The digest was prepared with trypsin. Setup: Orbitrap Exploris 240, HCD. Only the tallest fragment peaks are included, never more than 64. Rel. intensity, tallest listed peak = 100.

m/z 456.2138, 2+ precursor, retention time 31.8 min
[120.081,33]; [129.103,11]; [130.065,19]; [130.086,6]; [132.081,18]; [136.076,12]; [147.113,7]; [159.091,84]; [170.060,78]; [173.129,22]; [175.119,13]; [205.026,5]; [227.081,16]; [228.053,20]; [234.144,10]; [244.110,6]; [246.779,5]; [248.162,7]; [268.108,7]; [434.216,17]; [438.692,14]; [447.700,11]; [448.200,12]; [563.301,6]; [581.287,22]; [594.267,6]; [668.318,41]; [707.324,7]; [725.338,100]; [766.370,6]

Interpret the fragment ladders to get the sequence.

The precursor is at m/z 456.2138, its charge is 2+, and its neutral mass is 910.413 Da.

y series, reading in from the C-terminus, initial value water plus a proton (19.018):
y1 175.119: +156.101 = R
y3 434.216: +259.097 = perhaps C(+57.02) + V, or M + Q (order unknown)
y4 581.287: +147.071 = F
y5 668.318: +87.031 = S
y6 725.338: +57.020 = G
Between the last y ion and the whole peptide (MH+): 186.08 = W

Together the steps give WGSF<gap 259.097>R, with each open stretch written as its mass.

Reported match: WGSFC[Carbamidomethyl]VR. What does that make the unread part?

The gap of 259.097 is C[Carbamidomethyl]V, calculated 259.099.
Total: 910.412 Da calculated, 910.413 Da from the precursor.

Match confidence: near certain
Identified fragments:
175.119: y1
434.216: y3
581.287: y4
668.318: y5
725.338: y6
244.110: b2
707.324: y6-H2O
447.700: precursor-NH3++
120.081: Imm-F
159.091: Imm-W